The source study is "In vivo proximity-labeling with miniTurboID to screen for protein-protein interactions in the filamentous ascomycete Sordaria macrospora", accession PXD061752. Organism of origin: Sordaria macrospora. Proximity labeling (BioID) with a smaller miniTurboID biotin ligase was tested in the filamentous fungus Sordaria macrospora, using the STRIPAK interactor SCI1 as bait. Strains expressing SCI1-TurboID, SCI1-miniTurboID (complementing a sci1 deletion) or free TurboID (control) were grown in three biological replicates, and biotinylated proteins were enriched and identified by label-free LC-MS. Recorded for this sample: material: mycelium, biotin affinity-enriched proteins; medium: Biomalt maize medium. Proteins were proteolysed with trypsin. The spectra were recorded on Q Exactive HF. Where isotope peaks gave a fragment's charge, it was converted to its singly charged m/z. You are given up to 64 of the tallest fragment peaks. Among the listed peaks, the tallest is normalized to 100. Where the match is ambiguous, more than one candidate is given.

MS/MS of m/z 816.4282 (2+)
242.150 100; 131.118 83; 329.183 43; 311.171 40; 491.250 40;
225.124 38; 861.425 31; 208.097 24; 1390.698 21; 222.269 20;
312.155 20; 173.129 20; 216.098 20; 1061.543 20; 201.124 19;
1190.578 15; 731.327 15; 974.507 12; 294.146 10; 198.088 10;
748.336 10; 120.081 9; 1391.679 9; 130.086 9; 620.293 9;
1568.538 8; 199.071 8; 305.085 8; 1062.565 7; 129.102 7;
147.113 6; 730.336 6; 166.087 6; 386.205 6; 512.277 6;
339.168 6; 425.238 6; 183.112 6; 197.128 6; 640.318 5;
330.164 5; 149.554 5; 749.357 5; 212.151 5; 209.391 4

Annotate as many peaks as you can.
242.150 b(2); 329.183 b(3); 311.171 b(3)-H2O; 491.250 y(4); 225.124 b(2)-NH3; 861.425 y(7); 1390.698 y(12); 312.155 b(3)-NH3; 173.129 SL-CO internal; 216.098 QS internal; 1061.543 y(9); 201.124 SL internal; 1190.578 y(10); 731.327 y(6)-NH3; 974.507 y(8); 198.088 QS-H2O internal; 748.336 y(6); 130.086 y(1)-NH3; 620.293 y(5); 129.102 y(1)-H2O; 147.113 y(1); 730.336 y(6)-H2O; 386.205 y(3)-H2O; 425.238 b(4)-NH3; 183.112 SL-H2O internal; 640.318 b(6)-H2O; 330.164 SLE internal

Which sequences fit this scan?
{"IQSLESLLQESQEK": "99%"}

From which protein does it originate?
Kinesin-like protein (SMACR_04781, A0A8S9A8R2), residues 826 to 839.

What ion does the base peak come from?
m/z: 242.150 | Ion: b(2) | Description: the first 2 residues (IQ), charge 1+

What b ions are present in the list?
b2 and b3.

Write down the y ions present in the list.
y1, y4, y5, y6, y7, y8, y9, y10 and y12.